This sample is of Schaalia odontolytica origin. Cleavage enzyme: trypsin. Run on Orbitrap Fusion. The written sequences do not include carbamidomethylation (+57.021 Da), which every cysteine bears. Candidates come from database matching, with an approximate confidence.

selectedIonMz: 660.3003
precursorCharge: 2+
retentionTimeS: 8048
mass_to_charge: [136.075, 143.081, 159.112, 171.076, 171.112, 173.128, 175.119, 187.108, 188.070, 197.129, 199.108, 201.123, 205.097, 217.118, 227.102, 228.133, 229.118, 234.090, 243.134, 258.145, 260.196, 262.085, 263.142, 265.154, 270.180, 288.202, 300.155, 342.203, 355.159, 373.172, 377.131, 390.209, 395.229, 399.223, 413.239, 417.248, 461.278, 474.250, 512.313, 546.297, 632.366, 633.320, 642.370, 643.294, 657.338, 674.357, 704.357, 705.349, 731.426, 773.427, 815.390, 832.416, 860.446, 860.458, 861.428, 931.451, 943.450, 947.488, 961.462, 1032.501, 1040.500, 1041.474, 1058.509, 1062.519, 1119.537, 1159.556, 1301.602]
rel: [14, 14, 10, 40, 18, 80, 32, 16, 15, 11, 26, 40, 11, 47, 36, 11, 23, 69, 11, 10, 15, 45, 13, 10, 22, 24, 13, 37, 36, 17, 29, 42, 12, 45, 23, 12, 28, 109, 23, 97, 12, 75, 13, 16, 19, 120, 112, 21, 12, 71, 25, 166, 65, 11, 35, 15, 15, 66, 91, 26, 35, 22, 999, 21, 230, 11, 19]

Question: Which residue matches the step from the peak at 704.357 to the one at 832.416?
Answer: A residue mass of 128.059, that of glutamine (Q), matches the observed gap of 128.059.

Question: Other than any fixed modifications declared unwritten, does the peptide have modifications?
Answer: Modifications to report: none.

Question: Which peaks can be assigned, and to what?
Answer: 171.112 -> internal TP-CO; 175.119 -> y1; 199.108 -> internal TP; 227.102 -> internal PE; 234.090 -> a2; 243.134 -> internal EI; 262.085 -> b2; 288.202 -> y2; 355.159 -> internal PEQ; 417.248 -> y3; 633.320 -> y5; 704.357 -> y6; 815.390 -> y7-NH3; 832.416 -> y7; 943.450 -> y8-H2O; 961.462 -> y8; 1040.500 -> y9-H2O; 1041.474 -> y9-NH3; 1058.509 -> y9; 1159.556 -> y10

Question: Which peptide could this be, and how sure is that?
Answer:
- CTPEQASEEIR [confident, 99%]

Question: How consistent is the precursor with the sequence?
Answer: The calculated m/z equals 660.2984; accordingly, the error equals +2.8 ppm.

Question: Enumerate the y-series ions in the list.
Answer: y1, y2, y3, y5, y6, y7, y8, y9 and y10.

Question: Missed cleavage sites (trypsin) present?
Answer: There are none.

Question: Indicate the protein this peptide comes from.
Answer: Threonine--tRNA ligase (thrS, A0A0V8RQW8), residues 412 to 422.